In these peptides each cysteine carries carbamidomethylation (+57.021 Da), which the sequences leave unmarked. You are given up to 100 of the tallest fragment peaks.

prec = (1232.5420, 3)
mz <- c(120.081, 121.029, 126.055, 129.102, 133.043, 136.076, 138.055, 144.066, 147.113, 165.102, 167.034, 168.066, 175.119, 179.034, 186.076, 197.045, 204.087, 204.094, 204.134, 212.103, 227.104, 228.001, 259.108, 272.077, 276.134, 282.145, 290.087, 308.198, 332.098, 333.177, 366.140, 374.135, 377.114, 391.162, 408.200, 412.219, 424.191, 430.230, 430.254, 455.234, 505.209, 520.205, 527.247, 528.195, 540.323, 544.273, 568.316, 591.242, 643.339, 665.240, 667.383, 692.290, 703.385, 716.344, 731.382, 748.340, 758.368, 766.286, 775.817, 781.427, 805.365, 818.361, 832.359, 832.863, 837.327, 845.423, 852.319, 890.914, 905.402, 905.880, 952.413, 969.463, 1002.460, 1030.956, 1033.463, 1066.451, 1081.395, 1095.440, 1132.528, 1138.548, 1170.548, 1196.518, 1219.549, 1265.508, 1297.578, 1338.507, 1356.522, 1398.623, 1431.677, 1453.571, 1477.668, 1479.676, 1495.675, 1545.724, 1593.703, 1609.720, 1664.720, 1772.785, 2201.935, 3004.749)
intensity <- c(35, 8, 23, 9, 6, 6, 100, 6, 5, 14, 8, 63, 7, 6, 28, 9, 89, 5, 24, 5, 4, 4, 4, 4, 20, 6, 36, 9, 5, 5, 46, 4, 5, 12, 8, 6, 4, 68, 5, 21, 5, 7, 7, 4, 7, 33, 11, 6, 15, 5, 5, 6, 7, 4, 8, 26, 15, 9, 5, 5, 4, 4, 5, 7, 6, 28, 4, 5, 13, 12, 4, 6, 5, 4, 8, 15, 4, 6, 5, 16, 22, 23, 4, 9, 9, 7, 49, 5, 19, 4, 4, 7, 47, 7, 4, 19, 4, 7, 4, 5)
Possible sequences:
* FQDEATCKDTCPPLM[Oxidation]LYNPTTYQM[Oxidation]DVNPEGK | confident
Mods: oxidation on M15 and oxidation on M24; Formula: C157H239N39O56S4; Calculated mass: 3694.5936 Da; Taxon: Mus musculus
Assigned peaks: 430.23 = y4, 1356.52 = b11, 1495.68 = y13, 120.08 = imm(F), 544.27 = y5, 748.34 = y13^2, 204.13 = y2, 1196.52 = y10, 1170.55 = y20^2, 455.23 = internal PPLM[Oxidation], 276.13 = b2, 1431.68 = y13-CH4SO, 1609.72 = y14, 1138.55 = y20-CH4SO^2, 643.34 = y6, 758.37 = y7, 905.40 = y8, 905.88 = b15^2, 391.16 = b3, 568.32 = internal PPLM[Oxidation]L, 129.10 = y1-H2O, 308.20 = internal PPL, 1297.58 = y11, 1033.46 = y9, 731.38 = internal PPLM[Oxidation]LY, 1338.51 = b11-H2O, 1545.72 = y14-CH4SO, 527.25 = y5-NH3, 1772.79 = y15, 520.21 = b4, 832.86 = b14^2 M+1, 136.08 = imm(Y), 133.04 = imm(C(cam)), 969.46 = y9-CH4SO, 692.29 = b6, 591.24 = b5, 1095.44 = b9, 412.22 = y4-H2O, 775.82 = b13^2, 212.10 = internal NP, 333.18 = y3, 377.11 = internal DTC, 1398.62 = y12, 505.21 = internal TCKD, 147.11 = y1, 832.36 = b14^2, 1132.53 = y10-CH4SO, 374.14 = b3-NH3, 227.10 = internal PE, 716.34 = y13-CH4SO^2, 1477.67 = y13-H2O, 259.11 = b2-NH3, 424.19 = internal M[Oxidation]LY, 805.37 = y14^2, 1453.57 = b12, 852.32 = b7

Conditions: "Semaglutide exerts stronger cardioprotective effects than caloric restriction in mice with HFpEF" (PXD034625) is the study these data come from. Source species: Mus musculus. Recorded for this sample: material: blood plasma. Enzyme: trypsin. These are HCD spectra.